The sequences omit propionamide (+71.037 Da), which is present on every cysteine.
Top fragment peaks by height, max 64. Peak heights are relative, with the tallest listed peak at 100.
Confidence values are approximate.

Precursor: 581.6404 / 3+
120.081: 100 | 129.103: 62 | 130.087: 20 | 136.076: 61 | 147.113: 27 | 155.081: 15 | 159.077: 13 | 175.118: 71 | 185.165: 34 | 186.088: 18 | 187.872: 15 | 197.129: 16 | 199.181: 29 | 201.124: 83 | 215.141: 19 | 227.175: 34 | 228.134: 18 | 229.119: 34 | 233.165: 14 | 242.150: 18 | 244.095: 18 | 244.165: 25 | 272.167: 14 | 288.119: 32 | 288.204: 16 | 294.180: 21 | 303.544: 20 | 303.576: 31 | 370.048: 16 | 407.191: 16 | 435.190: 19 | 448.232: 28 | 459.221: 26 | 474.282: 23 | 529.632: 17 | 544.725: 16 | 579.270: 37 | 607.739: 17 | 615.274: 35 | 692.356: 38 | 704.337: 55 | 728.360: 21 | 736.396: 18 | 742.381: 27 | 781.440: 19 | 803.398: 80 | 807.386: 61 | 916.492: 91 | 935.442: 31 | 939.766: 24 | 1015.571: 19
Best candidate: VQSDGQLVLVDDWIR (prob. 0.99)
Formula: C77H123N21O25
Monoisotopic mass: 1741.8999 Da
Precursor error: -0.3 ppm
Matched intensity: 27%
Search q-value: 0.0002
Protein's organism: Bos taurus
Residues whose order the peaks leave open: V1-Q2, S3-Q6
Annotated peaks:
120.081: 100 [unassigned] | 129.103: 62 [unassigned] | 130.087: 20 [unassigned] | 136.076: 61 [unassigned] | 147.113: 27 [unassigned] | 155.081: 15 [unassigned] | 159.077: 13 [unassigned] | 175.118: 71 [y(1)] | 185.165: 34 [unassigned] | 186.088: 18 [unassigned] | 187.872: 15 [unassigned] | 197.129: 16 [unassigned] | 199.181: 29 [unassigned] | 201.124: 83 [unassigned] | 215.141: 19 [unassigned] | 227.175: 34 [unassigned] | 228.134: 18 [b(2)] | 229.119: 34 [unassigned] | 233.165: 14 [unassigned] | 242.150: 18 [unassigned] | 244.095: 18 [unassigned] | 244.165: 25 [unassigned] | 272.167: 14 [unassigned] | 288.119: 32 [unassigned] | 288.204: 16 [y(2)] | 294.180: 21 [unassigned] | 303.544: 20 [unassigned] | 303.576: 31 [unassigned] | 370.048: 16 [unassigned] | 407.191: 16 [unassigned] | 435.190: 19 [unassigned] | 448.232: 28 [unassigned] | 459.221: 26 [unassigned] | 474.282: 23 [y(3)] | 529.632: 17 [unassigned] | 544.725: 16 [unassigned] | 579.270: 37 [unassigned] | 607.739: 17 [unassigned] | 615.274: 35 [b(6)] | 692.356: 38 [unassigned] | 704.337: 55 [y(5)] | 728.360: 21 [b(7)] | 736.396: 18 [unassigned] | 742.381: 27 [unassigned] | 781.440: 19 [unassigned] | 803.398: 80 [y(6)] | 807.386: 61 [unassigned] | 916.492: 91 [y(7)] | 935.442: 31 [unassigned] | 939.766: 24 [unassigned] | 1015.571: 19 [y(8)]

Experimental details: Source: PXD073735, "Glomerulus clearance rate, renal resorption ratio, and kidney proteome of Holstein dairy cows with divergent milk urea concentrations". Biological source: Bos taurus. The enzyme used for digestion was trypsin. Analysis was carried out on Q Exactive HF.